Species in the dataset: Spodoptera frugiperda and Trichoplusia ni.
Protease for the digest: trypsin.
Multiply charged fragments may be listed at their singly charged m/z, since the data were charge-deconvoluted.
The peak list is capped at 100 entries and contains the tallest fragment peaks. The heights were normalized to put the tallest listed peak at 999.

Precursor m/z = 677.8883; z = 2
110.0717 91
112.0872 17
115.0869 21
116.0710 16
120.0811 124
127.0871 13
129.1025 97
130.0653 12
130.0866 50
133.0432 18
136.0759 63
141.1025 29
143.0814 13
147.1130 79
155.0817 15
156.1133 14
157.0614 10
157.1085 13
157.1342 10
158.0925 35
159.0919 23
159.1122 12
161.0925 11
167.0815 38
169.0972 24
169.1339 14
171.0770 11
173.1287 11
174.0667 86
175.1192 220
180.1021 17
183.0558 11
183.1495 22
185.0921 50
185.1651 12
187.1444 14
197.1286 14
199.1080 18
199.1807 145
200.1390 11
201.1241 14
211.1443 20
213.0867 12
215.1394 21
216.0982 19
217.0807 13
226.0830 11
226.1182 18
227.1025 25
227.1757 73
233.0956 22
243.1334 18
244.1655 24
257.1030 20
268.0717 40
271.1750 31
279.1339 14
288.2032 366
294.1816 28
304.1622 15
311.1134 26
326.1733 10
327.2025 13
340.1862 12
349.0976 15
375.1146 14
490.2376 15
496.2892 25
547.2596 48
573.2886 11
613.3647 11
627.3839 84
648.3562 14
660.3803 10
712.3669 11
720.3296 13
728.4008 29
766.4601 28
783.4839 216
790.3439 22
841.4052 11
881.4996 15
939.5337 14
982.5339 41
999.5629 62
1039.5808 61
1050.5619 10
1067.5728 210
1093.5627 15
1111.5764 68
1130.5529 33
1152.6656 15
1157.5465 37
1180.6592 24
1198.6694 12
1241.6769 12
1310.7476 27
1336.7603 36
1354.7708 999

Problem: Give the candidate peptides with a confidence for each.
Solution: LLETDRPLEIR, 99%

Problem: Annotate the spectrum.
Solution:
  1354.7708 parent
  288.2032 y2
  175.1192 y1
  783.4839 y6
  1067.5728 b9
  199.1807 a2
  627.3839 y5
  227.1757 b2
  1111.5764 y9-NH3
  999.5629 y8
  1039.5808 a9
  982.5339 y8-NH3
  158.0925 y1-NH3
  271.1750 y2-NH3
  728.4008 b6
  766.4601 y6-NH3
  496.2892 int RPLE
  1180.6592 b10
  112.0872 immonium R-NH3
  1152.6656 a10
  157.1085 y1-H2O
  1241.6769 y10
  340.1862 int PLE

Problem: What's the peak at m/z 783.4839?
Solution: The ion observed at m/z 783.4839 is y6. It represents the last 6 residues (RPLEIR), charge 1+.

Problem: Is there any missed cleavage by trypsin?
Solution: There are none.

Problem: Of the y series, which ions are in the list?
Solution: y1, y2, y5, y6, y8 and y10.

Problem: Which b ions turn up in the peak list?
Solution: b2, b6, b9 and b10.